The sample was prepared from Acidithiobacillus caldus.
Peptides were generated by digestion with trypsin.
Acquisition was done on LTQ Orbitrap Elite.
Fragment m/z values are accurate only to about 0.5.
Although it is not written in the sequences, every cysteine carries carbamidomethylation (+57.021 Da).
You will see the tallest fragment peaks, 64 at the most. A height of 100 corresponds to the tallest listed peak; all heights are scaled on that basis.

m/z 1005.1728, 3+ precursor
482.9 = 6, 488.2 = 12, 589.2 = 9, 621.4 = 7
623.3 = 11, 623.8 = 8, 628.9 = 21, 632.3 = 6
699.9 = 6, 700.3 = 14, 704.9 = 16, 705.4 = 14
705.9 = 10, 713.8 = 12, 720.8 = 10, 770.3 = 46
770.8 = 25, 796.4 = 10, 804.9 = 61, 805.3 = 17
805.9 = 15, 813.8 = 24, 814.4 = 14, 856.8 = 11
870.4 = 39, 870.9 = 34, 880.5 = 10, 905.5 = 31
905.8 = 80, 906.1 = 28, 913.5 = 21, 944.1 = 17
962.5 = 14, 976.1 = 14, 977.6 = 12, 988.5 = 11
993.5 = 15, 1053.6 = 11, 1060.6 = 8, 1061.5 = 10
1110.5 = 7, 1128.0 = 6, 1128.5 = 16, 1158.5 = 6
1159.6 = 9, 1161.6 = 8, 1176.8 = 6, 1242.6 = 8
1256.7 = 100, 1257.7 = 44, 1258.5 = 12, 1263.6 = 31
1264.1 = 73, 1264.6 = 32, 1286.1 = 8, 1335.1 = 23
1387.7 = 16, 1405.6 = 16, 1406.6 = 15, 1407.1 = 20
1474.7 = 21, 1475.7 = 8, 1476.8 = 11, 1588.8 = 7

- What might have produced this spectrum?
  ALDAAHRQQGQSYLSMPVFGRPDAAAAGK
Confidence: 0.99
Lower-ranked matches: n/a

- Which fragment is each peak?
  - 488.2: y6
- 628.9: y13²⁺
- 632.3: b12²⁺
- 700.3: y8
- 713.8: b13²⁺
- 770.3: b14²⁺
- 813.8: b15²⁺
- 870.4: b16-H2O²⁺
- 905.8: y26³⁺
- 913.5: y10
- 944.1: y27³⁺
- 977.6: b18²⁺
- 1060.6: y11
- 1158.5: b11-H2O
- 1159.6: y12 or b11-NH3
- 1256.7: y13
- 1257.7: y13 13C
- 1264.1: b23²⁺
- 1335.1: b25²⁺
- 1387.7: y14
- 1405.6: b27²⁺
- 1474.7: y15
- 1475.7: y15 13C

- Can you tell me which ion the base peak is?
  The ion y13 accounts for m/z 1256.7: the last 13 residues (PVFGRPDAAAAGK), charge 1+.

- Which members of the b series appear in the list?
  b12, b13, b14, b15, b18, b23, b25 and b27.